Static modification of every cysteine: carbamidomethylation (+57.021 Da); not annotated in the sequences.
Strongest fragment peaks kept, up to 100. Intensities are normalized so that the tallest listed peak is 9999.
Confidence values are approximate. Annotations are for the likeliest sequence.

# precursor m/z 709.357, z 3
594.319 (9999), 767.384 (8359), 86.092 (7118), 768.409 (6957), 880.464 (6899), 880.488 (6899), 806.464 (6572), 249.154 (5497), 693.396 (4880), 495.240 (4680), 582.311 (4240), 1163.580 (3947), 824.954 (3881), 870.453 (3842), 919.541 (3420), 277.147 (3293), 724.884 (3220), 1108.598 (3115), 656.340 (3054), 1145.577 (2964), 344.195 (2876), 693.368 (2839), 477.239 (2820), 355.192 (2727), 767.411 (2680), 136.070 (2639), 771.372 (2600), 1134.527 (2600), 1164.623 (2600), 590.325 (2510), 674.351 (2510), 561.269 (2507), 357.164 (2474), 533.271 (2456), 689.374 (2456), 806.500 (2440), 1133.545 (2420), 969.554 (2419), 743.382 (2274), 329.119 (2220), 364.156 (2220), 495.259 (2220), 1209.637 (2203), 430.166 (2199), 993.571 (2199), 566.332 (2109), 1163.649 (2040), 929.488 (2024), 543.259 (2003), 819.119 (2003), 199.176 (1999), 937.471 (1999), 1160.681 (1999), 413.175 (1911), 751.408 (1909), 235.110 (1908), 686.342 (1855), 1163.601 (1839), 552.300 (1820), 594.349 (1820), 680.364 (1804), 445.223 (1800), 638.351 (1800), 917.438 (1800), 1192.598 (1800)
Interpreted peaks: 552.30 [y4+], 680.36 [y5+ +Q], 767.38 [y6+ +S], 880.49 [y7+ +L], 993.57 [y8+ +I], 1108.60 [y9+ +D], 1209.64 [y10+ +T], 561.27 [b5+], 674.35 [b6+ +L], 917.44 [b8+ +NE], 1192.60 [y10-NH3+], 543.26 [b5-H2O+], 656.34 [b6-H2O+], 771.37 [b7-NH3+], 533.27 [a5+]
Call: CSVTLLNETDILSQYLEK
Confidence: 99%
Modified residues: only the fixed ones; Formula: C92H152N22O33S; Theoretical neutral mass: 2125.0613 Da; Neutral mass: 2125.049 Da; Order not shown by the fragments: C1-L5, N7-E8, Y15-K18

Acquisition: Biological source: Homo sapiens. One-shot shotgun proteome profiling of a human induced pluripotent stem cell line without prefractionation, using a long monolithic silica C18 capillary column and a long gradient. Measurements were made in triplicate to build a customised protein database. Recorded for this sample: strain: 201B7 induced pluripotent stem cell line (passage 32); material: cell lysate tryptic digest. The digesting enzyme was trypsin. The instrument was TripleTOF 5600.